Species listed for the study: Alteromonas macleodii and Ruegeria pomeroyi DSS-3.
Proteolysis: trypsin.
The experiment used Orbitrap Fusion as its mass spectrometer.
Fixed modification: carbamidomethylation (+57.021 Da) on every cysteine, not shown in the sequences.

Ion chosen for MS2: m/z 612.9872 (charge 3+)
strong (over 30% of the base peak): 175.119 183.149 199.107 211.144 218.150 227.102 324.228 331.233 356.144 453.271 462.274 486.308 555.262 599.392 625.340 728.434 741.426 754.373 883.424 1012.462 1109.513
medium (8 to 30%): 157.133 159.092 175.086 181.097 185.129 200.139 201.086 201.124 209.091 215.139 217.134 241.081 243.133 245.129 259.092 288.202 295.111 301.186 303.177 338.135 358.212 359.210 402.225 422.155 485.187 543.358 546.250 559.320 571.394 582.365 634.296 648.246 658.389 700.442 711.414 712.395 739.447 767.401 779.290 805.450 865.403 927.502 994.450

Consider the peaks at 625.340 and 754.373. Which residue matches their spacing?
The spacing comes out at 129.033. That corresponds to glutamate (E), residue mass 129.043.

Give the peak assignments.
218.150 y2 +AK | 331.233 y3 +L | 462.274 y4 +M | 625.340 y5 +Y | 754.373 y6 +E | 883.424 y7 +E | 1012.462 y8 +E | 1109.513 y9 +P | 555.262 y9++ | 486.308 b4 | 599.392 b5 +L | 728.434 b6 +E | 200.139 y2-H2O | 201.124 y2-NH3 | 865.403 y7-H2O | 994.450 y8-H2O | 582.365 b5-NH3 | 711.414 b6-NH3 | 571.394 a5 | 700.442 a6 | 324.228 int. PLL | 338.135 int. EPE-H2O | 356.144 int. EPE | 358.212 int. FPL | 422.155 int. EEY | 453.271 int. PLLE | 485.187 int. EPEE | 779.290 int. PEEEYM

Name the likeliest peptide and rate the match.
1. KFPLLEPEEEYMLAK (secure)

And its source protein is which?
RNA polymerase sigma factor RpoH (rpoH-2, Q5LTK5, Ruegeria pomeroyi), residues 25 to 39.

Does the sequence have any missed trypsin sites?
The missed-cleavage count is 1, with no cut after K1.

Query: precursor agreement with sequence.
Against the calculated m/z of 612.9866, the error is +1.0 ppm.